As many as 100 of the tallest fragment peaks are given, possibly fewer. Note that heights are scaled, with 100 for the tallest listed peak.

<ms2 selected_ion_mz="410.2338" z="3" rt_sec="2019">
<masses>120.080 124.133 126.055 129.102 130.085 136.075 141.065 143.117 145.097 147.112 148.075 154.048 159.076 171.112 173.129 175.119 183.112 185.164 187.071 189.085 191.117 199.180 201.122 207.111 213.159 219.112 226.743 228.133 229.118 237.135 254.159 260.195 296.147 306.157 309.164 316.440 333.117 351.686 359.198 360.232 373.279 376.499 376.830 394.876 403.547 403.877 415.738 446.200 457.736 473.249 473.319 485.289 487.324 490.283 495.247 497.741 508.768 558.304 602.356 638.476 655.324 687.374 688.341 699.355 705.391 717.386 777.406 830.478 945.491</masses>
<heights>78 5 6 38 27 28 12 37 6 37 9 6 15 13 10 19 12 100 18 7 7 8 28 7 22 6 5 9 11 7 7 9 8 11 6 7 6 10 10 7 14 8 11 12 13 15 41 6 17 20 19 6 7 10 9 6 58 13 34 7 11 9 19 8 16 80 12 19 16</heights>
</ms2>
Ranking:
#1 LVADLDELRGK (confidence 0.99)
Modified residues: none; Formula: C53H93N15O18; Theoretical neutral mass: 1227.6823 Da; Error: -2.2 ppm; Bonds covered: 9 of 10; Protein match: Intermediate filament protein ifb-1 (ifb-1, Q19289); Protein positions: 109-119; Measured neutral mass: 1227.680 Da; Residues the ladder does not order: R9-G10
Peak assignments:
| m/z | ion |
|---|---|
| 129.102 | y1-H2O |
| 130.085 | y1-NH3 |
| 143.117 | VA-CO internal |
| 147.112 | y1 |
| 159.076 | AD-CO internal |
| 171.112 | VA internal |
| 185.164 | a2 |
| 187.071 | AD internal |
| 201.122 | DL-CO internal |
| 213.159 | b2 |
| 229.118 | DL internal |
| 359.198 | y6^2 |
| 360.232 | y3 |
| 415.738 | y7^2 |
| 473.249 | y8^2 |
| 473.319 | y4 |
| 508.768 | y9^2 |
| 558.304 | y10^2 |
| 602.356 | y5 |
| 717.386 | y6 |
| 830.478 | y7 |
| 945.491 | y8 |

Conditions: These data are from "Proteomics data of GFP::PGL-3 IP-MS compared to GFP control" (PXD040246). The sample was taken from Caenorhabditis elegans. Recorded for this sample: material: embryos; treatment: heat stress (26 °C); extract: GFP-Trap immunoprecipitation. The protease here was trypsin. The fragmentation method was HCD, and the measurements were made on Orbitrap Exploris 480.